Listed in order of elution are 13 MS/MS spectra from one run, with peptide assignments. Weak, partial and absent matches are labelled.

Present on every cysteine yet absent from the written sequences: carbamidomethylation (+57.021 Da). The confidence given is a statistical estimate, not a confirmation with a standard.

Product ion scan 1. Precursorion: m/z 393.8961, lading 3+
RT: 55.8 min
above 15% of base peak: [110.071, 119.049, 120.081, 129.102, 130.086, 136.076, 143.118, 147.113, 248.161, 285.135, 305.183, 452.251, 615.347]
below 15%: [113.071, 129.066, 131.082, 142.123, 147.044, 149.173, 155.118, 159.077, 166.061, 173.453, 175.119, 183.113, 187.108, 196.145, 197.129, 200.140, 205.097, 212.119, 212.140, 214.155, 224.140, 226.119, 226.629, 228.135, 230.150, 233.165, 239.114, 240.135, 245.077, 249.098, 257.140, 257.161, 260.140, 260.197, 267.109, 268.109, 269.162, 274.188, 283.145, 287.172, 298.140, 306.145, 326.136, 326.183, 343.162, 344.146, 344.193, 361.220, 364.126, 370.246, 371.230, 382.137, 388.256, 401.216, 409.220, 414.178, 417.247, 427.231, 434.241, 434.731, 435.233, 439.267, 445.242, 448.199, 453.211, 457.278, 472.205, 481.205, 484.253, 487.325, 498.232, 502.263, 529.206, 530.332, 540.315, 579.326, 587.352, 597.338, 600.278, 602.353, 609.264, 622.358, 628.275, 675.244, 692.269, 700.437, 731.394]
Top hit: LGK[Methyl]GSTGLFGTK, likely
Peak labels:
  120.081 imm. F
  129.102 y1-H2O
  130.086 y1-NH3
  143.118 a2
  147.113 y1
  226.629 y4^2+
  230.150 y2-H2O
  248.161 y2
  257.161 int GK[Methyl]G
  287.172 y3-H2O
  305.183 y3
  306.145 int FGT
  344.193 int GK[Methyl]GS
  370.246 b4
  434.241 y4-H2O
  439.267 b5-H2O
  452.251 y4
  457.278 b5
  540.315 b6-H2O
  587.352 a7
  597.338 b7-H2O
  615.347 b7
  622.358 y6

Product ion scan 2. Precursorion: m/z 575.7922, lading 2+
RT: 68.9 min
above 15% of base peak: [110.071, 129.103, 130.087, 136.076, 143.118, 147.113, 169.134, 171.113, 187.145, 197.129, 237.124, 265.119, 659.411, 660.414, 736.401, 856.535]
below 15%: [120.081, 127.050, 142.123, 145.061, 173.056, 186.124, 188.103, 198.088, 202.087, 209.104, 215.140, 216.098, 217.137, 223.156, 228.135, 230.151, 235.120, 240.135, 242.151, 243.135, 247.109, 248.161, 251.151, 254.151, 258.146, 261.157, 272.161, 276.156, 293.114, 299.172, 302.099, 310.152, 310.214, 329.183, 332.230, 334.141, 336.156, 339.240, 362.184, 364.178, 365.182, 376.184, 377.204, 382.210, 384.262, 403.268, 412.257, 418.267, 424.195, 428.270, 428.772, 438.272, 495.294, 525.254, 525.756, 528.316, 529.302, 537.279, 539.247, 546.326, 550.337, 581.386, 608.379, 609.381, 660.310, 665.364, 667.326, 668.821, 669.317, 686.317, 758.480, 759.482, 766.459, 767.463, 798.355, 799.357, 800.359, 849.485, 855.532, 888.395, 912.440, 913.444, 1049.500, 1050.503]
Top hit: GDELADFAGKK, probable
Molecular formula: C50H79N13O18 | Precursor error: +2.8 ppm | Protein: Electron transfer flavoprotein FAD-binding domain protein (etfA, D5RDU7) | Peptide ends: one end was not made by the enzyme | Order not shown by the fragments: G1-D2, G9-K10
Peak labels:
  120.081 imm. F
  129.103 y1-H2O
  130.087 y1-NH3
  145.061 a2
  147.113 y1
  173.056 b2
  302.099 b3
  332.230 y3
  403.268 y4
  550.337 y5
  665.364 y6
  736.401 y7
  849.485 y8

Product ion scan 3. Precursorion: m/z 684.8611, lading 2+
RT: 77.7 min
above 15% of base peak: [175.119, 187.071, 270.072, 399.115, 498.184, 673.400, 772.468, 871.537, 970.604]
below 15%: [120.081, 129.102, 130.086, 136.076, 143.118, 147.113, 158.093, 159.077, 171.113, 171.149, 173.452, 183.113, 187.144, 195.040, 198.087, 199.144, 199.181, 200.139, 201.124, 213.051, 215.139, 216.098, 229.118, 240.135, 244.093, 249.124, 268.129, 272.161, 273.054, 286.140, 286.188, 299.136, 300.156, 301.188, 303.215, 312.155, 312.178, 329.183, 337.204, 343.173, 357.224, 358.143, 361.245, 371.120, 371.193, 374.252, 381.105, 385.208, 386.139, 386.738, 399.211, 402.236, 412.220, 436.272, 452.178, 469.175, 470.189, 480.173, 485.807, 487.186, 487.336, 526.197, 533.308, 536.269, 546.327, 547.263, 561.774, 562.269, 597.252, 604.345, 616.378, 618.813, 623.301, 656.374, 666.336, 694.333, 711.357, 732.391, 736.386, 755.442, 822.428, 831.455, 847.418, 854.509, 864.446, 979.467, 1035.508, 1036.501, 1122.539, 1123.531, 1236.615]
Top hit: DN[Ammonia-loss]GEVVVGEIAKR, likely
Peak labels:
  158.093 y1-NH3
  159.077 int GE-CO
  171.149 int VV-CO
  175.119 y1
  187.071 int GE
  195.040 b2-H2O
  199.144 int VV
  200.139 int AK
  201.124 int EV-CO
  213.051 b2
  229.118 int EV
  268.129 int GEV-H2O
  270.072 b3
  286.140 int GEV
  286.188 y2-NH3
  300.156 int GEI
  303.215 y2
  337.204 y6^2+
  357.224 y3-NH3
  371.120 a4
  371.193 int GEIA
  374.252 y3
  381.105 b4-H2O
  385.208 int GEVV
  386.738 y7^2+
  399.115 b4
  436.272 y8^2+
  470.189 a5
  480.173 b5-H2O
  485.807 y9^2+
  487.336 y4
  498.184 b5
  597.252 b6
  616.378 y5
  656.374 y6-NH3
  673.400 y6
  755.442 y7-NH3
  772.468 y7
  854.509 y8-NH3
  871.537 y8
  970.604 y9

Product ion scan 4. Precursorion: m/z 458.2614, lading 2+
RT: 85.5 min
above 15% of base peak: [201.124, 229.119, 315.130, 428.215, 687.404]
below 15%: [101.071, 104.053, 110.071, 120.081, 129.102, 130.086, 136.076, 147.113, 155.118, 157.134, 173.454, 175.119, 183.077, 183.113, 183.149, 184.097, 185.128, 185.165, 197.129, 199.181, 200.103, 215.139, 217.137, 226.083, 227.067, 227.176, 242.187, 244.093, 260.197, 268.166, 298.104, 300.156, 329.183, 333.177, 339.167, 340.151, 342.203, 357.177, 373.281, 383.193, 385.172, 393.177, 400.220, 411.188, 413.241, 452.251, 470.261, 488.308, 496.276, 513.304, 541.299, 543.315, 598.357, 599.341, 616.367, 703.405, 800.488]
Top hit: N[Deamidated]LAQDLIK, confident
Molecular formula: C40H70N10O14 | Precursor error: +1.0 ppm | Protein: Electron transfer flavoprotein FAD-binding domain protein (etfA, D5RDU7) | Order not shown by the fragments: none
Peak labels:
  101.071 imm. Q
  129.102 y1-H2O
  130.086 y1-NH3
  147.113 y1
  157.134 int LA-CO
  185.128 int LA
  199.181 int LI-CO
  200.103 int AQ
  201.124 a2
  227.176 int LI
  229.119 b2
  242.187 y2-H2O
  244.093 int QD
  260.197 y2
  300.156 b3
  315.130 int AQD
  342.203 int DLI
  357.177 int QDL
  373.281 y3
  400.220 a4
  411.188 b4-NH3
  428.215 b4
  470.261 int QDLI
  488.308 y4
  598.357 y5-H2O
  599.341 y5-NH3
  616.367 y5
  687.404 y6
  800.488 y7

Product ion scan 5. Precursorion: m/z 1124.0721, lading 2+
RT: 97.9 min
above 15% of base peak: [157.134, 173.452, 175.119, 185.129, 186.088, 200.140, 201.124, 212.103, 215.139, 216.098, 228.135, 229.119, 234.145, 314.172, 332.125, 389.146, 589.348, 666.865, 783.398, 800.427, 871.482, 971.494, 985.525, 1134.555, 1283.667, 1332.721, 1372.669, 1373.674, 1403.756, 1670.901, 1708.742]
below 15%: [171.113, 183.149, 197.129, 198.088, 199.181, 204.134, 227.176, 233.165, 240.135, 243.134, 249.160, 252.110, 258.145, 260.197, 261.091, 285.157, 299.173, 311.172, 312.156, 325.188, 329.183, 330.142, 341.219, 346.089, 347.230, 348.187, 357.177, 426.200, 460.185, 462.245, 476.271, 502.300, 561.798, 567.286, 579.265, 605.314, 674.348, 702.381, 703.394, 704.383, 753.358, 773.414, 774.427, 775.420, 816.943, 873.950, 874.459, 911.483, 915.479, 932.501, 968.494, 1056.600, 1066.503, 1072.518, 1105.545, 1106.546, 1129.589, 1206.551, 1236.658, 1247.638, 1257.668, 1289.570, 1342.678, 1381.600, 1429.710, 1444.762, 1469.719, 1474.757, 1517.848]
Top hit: DLTNSQLGGLIYGNPNLQNSK selected as M+1, likely; alternatively DLTNSQ[Deamidated]LGGLIYGNPNLQNSK, unlikely
Deamidation and a 13C precursor both add about 1 Da.
Peak labels (first sequence):
  201.124 a2
  229.119 b2
  234.145 y2
  312.156 b3-H2O
  348.187 y3
  426.200 b4-H2O
  783.398 y7-NH3
  800.427 y7
  971.494 y9
  1134.555 y10
  1247.638 y11
  1429.710 b14-NH3
  1474.757 y14

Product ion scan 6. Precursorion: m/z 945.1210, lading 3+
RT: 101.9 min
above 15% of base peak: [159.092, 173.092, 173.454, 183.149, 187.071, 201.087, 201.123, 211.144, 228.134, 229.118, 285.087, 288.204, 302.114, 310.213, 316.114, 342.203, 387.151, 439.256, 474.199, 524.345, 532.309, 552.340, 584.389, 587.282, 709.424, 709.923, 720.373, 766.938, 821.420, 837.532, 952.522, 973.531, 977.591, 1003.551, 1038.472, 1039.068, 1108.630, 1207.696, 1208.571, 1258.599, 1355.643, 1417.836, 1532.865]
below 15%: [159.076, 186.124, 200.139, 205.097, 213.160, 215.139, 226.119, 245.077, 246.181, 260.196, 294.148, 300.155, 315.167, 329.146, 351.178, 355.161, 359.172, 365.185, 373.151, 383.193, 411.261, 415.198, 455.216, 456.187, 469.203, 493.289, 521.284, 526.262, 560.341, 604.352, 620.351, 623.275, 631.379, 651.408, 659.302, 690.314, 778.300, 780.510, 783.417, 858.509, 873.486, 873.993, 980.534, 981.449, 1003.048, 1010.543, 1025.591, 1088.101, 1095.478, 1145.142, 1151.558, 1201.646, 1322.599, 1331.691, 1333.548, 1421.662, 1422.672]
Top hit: TAWDIISGKNCTEFGIGCTCSNLVK selected as M+2, probable
Molecular formula: C120H191N33O40S3 | Protein: L-lactate dehydrogenase (ldh, Q8RED8) | Order not shown by the fragments: T1-A2, I6-E13, S21-L23, V24-K25
Peak labels:
  159.092 imm. W
  173.092 b2
  246.181 y2
  359.172 b3
  456.187 b4-H2O
  474.199 b4
  560.341 y5
  587.282 b5
  720.373 y6
  821.420 y7
  981.449 y8
  1038.472 y9
  1151.558 y10
  1208.571 y11
  1355.643 y12

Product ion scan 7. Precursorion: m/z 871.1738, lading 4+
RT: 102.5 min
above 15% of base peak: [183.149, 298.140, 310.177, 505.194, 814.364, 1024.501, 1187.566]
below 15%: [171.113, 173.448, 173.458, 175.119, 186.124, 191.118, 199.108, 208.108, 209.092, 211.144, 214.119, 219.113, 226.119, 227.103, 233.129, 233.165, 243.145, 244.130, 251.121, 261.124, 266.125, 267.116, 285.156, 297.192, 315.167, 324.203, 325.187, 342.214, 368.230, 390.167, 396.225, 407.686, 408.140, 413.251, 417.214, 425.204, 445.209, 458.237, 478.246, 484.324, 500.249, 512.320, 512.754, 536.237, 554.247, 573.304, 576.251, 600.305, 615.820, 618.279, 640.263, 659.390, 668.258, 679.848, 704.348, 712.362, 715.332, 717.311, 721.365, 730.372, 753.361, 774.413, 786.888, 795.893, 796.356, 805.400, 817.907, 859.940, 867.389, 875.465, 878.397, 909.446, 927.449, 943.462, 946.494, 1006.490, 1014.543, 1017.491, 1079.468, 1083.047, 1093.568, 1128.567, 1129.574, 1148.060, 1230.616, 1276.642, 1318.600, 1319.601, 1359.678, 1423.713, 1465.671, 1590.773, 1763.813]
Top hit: KNVAVFDTAFHQTMKPEAFMYPLPYEDYK selected as M+1, confident
Molecular formula: C163H234N36O45S2 | Protein: Acetate kinase (ackA, Q8RED7) | Order not shown by the fragments: K1-N2, P16-A18, Y28-K29
Peak labels:
  171.113 int VA
  183.149 int PL-CO
  186.124 int NV-CO
  191.118 int AF-CO
  199.108 int PE-CO
  209.092 int PE-H2O
  211.144 int PL
  214.119 int NV
  219.113 int AF
  226.119 b2-NH3
  227.103 int PE
  233.129 int YP-CO
  243.145 b2
  261.124 int YP
  266.125 int HQ
  285.156 int NVA
  298.140 int PEA
  310.177 y2
  324.203 b3-H2O
  325.187 b3-NH3
  342.214 b3
  390.167 int PYE
  396.225 b4-NH3
  407.686 y6^2+
  408.140 int YED
  413.251 b4
  425.204 y3
  445.209 int PEAF
  484.324 a5
  505.194 int PYED
  512.320 b5
  512.754 y8^2+
  536.237 y4-H2O
  554.247 y4
  576.251 int PEAFM
  600.305 int PLPYE
  615.820 b11^2+
  659.390 b6
  668.258 int PYEDY
  679.848 b12^2+
  715.332 int PLPYED
  717.311 y5
  721.365 b13-H2O^2+
  730.372 b13^2+
  774.413 b7
  786.888 b14-H2O^2+
  795.893 b14^2+
  796.356 y6-H2O
  814.364 y6
  859.940 b15^2+
  875.465 b8
  909.446 y7-H2O
  927.449 y7
  946.494 b9
  1006.490 y8-H2O
  1024.501 y8
  1093.568 b10
  1187.566 y9
  1318.600 y10
  1319.601 y10 iso1
  1465.671 y11
  1590.773 b14

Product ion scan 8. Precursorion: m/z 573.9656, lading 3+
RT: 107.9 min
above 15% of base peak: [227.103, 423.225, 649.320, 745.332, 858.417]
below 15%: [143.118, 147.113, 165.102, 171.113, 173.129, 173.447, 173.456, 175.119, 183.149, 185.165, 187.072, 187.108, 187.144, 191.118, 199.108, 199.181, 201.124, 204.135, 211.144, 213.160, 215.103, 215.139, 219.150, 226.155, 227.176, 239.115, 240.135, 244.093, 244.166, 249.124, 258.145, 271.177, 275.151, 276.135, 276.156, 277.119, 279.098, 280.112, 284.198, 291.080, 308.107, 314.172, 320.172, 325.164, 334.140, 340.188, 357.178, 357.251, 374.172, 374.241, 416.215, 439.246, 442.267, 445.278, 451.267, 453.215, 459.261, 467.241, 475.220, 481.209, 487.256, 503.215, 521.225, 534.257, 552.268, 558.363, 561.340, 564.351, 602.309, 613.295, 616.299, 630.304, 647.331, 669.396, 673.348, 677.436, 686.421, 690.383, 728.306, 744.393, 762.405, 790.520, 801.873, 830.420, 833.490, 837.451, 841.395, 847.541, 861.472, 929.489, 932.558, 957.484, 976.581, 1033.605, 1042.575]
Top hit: RYFYDIVLPEFEK selected as M+1, confident
Molecular formula: C84H119N17O22 | Protein: Tetratricopeptide repeat protein (HMPREF0397_1312, D5RDM7) | Order not shown by the fragments: R1-Y2
Peak labels:
  147.113 y1
  183.149 int LP-CO
  185.165 int IV-CO
  199.108 int PE-CO
  211.144 int LP
  213.160 int IV
  227.103 int PE
  249.124 int EF-CO
  258.145 y2-H2O
  276.156 y2
  277.119 int EF
  279.098 int YD
  320.172 b2
  325.164 y5^2+
  340.188 int LPE
  374.172 int PEF
  423.225 y3
  439.246 a3
  467.241 b3
  487.256 int LPEF
  503.215 int PEFE
  534.257 y4-H2O
  552.268 y4
  602.309 a4
  630.304 b4
  649.320 y5
  728.306 b5-NH3
  744.393 y6-H2O
  745.332 b5
  762.405 y6
  830.420 a6
  841.395 b6-NH3
  858.417 b6
  861.472 y7
  929.489 a7
  957.484 b7

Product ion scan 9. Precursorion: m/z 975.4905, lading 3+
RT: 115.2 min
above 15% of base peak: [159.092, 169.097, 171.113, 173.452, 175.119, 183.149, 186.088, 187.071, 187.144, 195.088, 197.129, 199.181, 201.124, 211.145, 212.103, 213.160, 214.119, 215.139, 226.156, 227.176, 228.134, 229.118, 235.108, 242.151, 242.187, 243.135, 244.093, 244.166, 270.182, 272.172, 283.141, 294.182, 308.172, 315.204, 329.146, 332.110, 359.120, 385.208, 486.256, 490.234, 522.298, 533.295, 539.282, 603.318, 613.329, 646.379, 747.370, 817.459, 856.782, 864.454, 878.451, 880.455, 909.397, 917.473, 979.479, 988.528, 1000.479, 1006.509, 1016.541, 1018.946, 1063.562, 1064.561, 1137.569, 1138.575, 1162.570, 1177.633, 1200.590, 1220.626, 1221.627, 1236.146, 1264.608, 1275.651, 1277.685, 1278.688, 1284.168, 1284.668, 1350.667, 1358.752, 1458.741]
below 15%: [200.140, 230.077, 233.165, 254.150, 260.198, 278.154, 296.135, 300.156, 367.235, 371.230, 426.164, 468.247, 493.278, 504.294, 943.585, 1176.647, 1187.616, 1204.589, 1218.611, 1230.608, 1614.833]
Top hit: IGHTLIDENVEFYKGDIDNLDDLFK selected as M+1, possible
Peak labels:
  171.113 b2
  294.182 y2
  308.172 b3
  490.234 y8^2+
  504.294 b5-H2O
  522.298 b5
  864.454 y7
  979.479 y8
  1204.589 b11-NH3
  1221.627 b11
  1264.608 y11
  1350.667 b12-H2O

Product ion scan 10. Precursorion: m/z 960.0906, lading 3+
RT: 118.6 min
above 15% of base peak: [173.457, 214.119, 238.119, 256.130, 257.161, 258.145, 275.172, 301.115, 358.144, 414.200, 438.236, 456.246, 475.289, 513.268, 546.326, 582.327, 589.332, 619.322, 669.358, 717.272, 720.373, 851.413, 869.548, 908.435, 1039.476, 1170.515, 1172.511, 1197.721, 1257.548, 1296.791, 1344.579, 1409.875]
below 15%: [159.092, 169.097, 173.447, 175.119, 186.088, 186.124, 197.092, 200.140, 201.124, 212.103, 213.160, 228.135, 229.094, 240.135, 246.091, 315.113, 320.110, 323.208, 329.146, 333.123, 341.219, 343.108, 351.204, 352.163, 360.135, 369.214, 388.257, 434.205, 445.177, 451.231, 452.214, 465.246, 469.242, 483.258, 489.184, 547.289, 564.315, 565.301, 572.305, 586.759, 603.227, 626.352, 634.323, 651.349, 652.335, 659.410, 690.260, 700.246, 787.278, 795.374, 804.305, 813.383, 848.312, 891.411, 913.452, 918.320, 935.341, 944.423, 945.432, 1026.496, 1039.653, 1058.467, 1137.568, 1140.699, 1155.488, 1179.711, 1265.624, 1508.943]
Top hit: VNPGTLSPMEMNNM[Oxidation]SSMMGMMNSIQK selected as M+2, possible; alternatively VNPGTLSPMEM[Oxidation]NNMSSMMGMMNSIQK selected as M+2, unlikely; alternatively VNPGTLSPM[Oxidation]EMNNMSSMMGMMNSIQK selected as M+2, unlikely
Too few site-determining ions to place the modification firmly.
Protein: Uncharacterized protein (HMPREF0397_1246, D5RDG1)
Peak labels (first sequence):
  186.124 a2
  197.092 b2-NH3
  214.119 b2
  238.119 int PGT-H2O
  256.130 int PGT
  257.161 y2-H2O
  258.145 y2-NH3
  275.172 y2
  315.113 int MNS-H2O
  320.110 int MMG
  333.123 int MNS
  358.144 int PME
  360.135 int MNN
  369.214 int PGTL
  388.257 y3
  445.177 int SPME
  451.231 b5-H2O
  452.214 b5-NH3
  456.246 int PGTLS
  469.242 b5
  475.289 y4
  489.184 int PMEM
  564.315 b6-H2O
  565.301 b6-NH3
  572.305 y5-NH3
  582.327 b6
  589.332 y5
  603.227 int PMEMN
  651.349 b7-H2O
  652.335 b7-NH3
  669.358 b7
  717.272 int PMEMNN
  720.373 y6
  851.413 y7
  891.411 y8-NH3
  908.435 y8
  1026.496 b10
  1039.476 y9
  1170.515 y10
  1257.548 y11
  1344.579 y12

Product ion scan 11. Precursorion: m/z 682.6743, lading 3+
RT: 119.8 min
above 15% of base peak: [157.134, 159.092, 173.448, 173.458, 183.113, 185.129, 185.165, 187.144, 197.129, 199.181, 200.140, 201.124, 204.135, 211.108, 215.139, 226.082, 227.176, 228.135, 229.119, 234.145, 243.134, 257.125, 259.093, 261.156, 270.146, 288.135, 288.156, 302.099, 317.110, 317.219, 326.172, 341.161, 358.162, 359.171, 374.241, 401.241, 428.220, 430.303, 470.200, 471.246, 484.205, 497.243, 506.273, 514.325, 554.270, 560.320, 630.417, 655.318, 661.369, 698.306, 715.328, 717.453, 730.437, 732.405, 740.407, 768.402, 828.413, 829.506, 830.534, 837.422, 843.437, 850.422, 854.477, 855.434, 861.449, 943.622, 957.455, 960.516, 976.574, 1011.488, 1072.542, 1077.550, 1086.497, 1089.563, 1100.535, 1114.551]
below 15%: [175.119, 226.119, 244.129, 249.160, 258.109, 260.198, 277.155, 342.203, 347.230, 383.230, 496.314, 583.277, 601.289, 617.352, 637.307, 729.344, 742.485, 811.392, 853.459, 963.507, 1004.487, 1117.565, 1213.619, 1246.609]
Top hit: VN[Deamidated]GESINLEEVEATWLNK, probable
Molecular formula: C89H140N22O33 | Precursor error: +2.8 ppm | Protein: Phosphoribosylformylglycinamidine synthase (purL, D5RA32) | Order not shown by the fragments: V1-I6, N17-K18
Peak labels:
  159.092 imm. W
  244.129 a3
  261.156 y2
  302.099 int N[Deamidated]GE
  341.161 int ATW-H2O
  358.162 int EEV
  359.171 int ATW
  374.241 y3
  471.246 int LEEV
  560.320 y4
  583.277 b6-H2O
  601.289 b6
  661.369 y5
  698.306 b7-NH3
  715.328 b7
  732.405 y6
  811.392 b8-NH3
  828.413 b8
  843.437 y7-H2O
  861.449 y7
  957.455 b9
  960.516 y8
  1072.542 y9-NH3
  1086.497 b10
  1089.563 y9

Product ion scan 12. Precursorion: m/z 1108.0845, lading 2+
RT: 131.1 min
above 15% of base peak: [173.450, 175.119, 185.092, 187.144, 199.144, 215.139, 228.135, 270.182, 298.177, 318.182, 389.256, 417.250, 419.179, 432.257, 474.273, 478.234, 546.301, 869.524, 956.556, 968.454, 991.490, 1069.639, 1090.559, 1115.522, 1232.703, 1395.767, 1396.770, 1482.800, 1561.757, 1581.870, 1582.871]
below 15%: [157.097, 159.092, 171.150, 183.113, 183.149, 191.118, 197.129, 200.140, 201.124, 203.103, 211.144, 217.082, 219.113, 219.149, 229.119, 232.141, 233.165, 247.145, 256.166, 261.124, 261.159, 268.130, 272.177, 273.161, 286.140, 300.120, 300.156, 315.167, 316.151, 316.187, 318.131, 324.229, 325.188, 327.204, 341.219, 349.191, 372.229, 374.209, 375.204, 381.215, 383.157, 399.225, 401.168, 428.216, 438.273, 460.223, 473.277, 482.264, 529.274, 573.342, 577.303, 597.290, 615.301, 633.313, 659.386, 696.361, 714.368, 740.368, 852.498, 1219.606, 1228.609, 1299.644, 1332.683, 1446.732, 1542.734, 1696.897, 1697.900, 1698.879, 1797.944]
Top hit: TLTTTDVSYYISPLINSLGR selected as M+1, confident
Molecular formula: C99H160N24O33 | Order not shown by the fragments: T1-L2, P13-L14, S17-L18
Peak labels:
  157.097 int SP-CO
  175.119 y1
  183.113 int IS-H2O
  183.149 int PL-CO
  185.092 int SP
  187.144 a2
  197.129 b2-H2O
  200.140 int IN-CO
  201.124 int IS
  203.103 int TT
  211.144 int PL
  215.139 b2
  217.082 int TD
  228.135 int IN
  232.141 y2
  298.177 b3-H2O
  300.120 int TTD-H2O
  315.167 int INS
  316.151 int TDV
  316.187 b3
  318.131 int TTD
  324.229 int PLI
  341.219 int LIN
  399.225 b4-H2O
  419.179 int TTTD
  432.257 y4
  438.273 int PLIN
  529.274 y5-NH3
  546.301 y5
  615.301 b6-H2O
  633.313 b6
  659.386 y6
  714.368 b7-H2O
  852.498 y8-NH3
  869.524 y8
  956.556 y9
  1069.639 y10
  1232.703 y11
  1395.767 y12
  1396.770 y12 iso1
  1482.800 y13
  1581.870 y14
  1582.871 y14 iso1
  1696.897 y15
  1697.900 y15 iso1
  1797.944 y16

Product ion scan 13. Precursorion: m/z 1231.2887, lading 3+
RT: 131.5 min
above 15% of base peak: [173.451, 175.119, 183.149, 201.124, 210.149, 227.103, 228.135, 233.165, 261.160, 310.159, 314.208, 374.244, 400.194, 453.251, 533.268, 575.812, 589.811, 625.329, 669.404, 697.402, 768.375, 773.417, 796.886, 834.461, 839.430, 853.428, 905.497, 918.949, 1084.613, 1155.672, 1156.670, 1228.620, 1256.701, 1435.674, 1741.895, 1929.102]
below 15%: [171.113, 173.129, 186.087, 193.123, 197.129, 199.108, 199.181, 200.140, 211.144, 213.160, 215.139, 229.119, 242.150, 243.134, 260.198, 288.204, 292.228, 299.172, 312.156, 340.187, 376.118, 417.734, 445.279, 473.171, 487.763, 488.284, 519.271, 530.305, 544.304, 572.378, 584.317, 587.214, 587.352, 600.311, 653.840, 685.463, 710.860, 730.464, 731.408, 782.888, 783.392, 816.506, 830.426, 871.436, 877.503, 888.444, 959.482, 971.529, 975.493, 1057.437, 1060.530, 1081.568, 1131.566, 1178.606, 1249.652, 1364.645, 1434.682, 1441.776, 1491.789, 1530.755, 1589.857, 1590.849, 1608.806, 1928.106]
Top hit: RAGDLALHACIAGGGDGIMIPEMDNPIEMLALQLK selected as M+1, confident
Molecular formula: C158H264N44O49S4 | Protein: ATP-dependent 6-phosphofructokinase (pfkA, Q8RG98) | Order not shown by the fragments: R1-D4, L5-A6, P21-E28, A31-Q33, L34-K35
Peak labels:
  186.087 int AGG
  242.150 int IAG
  260.198 y2
  299.172 int IAGG
  340.187 int IPE
  376.118 int EMD
  400.194 b4
  417.734 b8^2+
  453.251 b9^2+
  473.171 int PEMD
  533.268 b10^2+
  572.378 y5
  584.317 b6
  587.214 int PEMDN
  589.811 b11^2+
  625.329 b12^2+
  653.840 b13^2+
  669.404 a7
  685.463 y6
  697.402 b7
  710.860 b15^2+
  768.375 b16^2+
  796.886 b17^2+
  816.506 y7
  834.461 b8
  853.428 b18^2+
  877.503 a9
  905.497 b9
  918.949 b19^2+
  975.493 b20^2+
  1178.606 b11
  1249.652 b12
  1741.895 y15

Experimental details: Sample: Fusobacterium nucleatum subsp. nucleatum ATCC 23726. Sample conditions: strain: ATCC 23726; material: cells; genome: NZ_CP028109.1. Proteins were proteolysed with trypsin. Fragmentation by HCD; spectra measured on Orbitrap Fusion.